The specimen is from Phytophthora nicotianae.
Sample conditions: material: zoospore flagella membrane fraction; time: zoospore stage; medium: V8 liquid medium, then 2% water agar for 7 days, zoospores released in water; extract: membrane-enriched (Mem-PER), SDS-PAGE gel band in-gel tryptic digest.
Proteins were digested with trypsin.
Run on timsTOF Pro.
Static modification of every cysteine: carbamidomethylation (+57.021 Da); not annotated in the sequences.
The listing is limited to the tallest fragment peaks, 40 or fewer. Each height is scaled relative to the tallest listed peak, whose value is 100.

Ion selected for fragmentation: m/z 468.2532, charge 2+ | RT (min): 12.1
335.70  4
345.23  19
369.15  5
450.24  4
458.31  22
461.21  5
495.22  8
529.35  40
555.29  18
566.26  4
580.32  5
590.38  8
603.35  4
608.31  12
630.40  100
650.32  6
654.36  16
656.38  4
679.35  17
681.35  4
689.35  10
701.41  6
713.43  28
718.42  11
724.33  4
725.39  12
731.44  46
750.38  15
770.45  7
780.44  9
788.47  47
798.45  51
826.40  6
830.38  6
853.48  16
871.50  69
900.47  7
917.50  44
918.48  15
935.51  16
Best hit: M[Oxidation]GTTAIGIR
Est. probability: 99%
Alternative assignments: n/a
PTMs: oxidation on M1
Elemental formula: C38H70N12O13S
Precursor mass error: +1.3 ppm
Explained intensity: 45%
Bonds covered: 6 of 8
Taxon: Phytophthora nicotianae
Observed mass: 934.492 Da
Ion assignments: 345.23 is y3; 458.31 is y4; 529.35 is y5; 630.40 is y6; 713.43 is y7-H2O; 731.44 is y7; 770.45 is y8-H2O; 788.47 is y8; 935.51 is parent